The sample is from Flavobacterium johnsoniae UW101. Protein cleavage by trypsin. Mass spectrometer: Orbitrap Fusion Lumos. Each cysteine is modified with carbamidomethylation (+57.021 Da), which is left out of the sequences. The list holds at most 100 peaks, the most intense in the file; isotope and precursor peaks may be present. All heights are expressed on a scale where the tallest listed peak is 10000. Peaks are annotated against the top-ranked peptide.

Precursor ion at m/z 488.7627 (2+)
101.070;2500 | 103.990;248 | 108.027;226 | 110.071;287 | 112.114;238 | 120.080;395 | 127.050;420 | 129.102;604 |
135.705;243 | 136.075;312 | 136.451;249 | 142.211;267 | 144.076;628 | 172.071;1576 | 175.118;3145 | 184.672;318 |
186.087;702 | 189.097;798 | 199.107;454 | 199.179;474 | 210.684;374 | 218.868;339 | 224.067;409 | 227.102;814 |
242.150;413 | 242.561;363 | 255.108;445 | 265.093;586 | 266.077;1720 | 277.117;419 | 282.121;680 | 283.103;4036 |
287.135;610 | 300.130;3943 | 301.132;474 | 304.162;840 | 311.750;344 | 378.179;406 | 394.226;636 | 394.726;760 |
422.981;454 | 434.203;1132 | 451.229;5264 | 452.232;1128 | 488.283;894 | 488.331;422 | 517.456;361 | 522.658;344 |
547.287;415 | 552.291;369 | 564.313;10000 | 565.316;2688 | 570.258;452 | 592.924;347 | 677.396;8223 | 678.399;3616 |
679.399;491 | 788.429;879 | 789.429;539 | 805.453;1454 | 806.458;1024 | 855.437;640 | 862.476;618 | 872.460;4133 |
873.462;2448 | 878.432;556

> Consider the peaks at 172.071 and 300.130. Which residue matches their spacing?
Spacing 128.059 -> glutamine (Q), residue mass 128.059.

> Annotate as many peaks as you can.
y(1) = 175.12, y(2) = 304.16, y(3) = 451.23, y(4) = 564.31, y(5) = 677.40, y(6) = 805.45, y(7) = 862.48, b(2) = 172.07, b(3) = 300.13, y(2)-NH3 = 287.14, y(3)-NH3 = 434.20, y(4)-NH3 = 547.29, y(6)-NH3 = 788.43, y(6)-H2O++ = 394.23, b(3)-H2O = 282.12, b(3)-NH3 = 283.10, a(2) = 144.08, int. GQ = 186.09, int. QI = 242.15, int. FE = 277.12, imm Q = 101.07, imm F = 120.08, b(3) M+1 = 301.13, y(3) M+1 = 452.23, y(4) M+1 = 565.32, y(5) M+1 = 678.40, y(5) M+2 = 679.40, y(6)-NH3 M+1 = 789.43, y(6) M+1 = 806.46

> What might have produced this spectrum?
NGQIIFER (99%)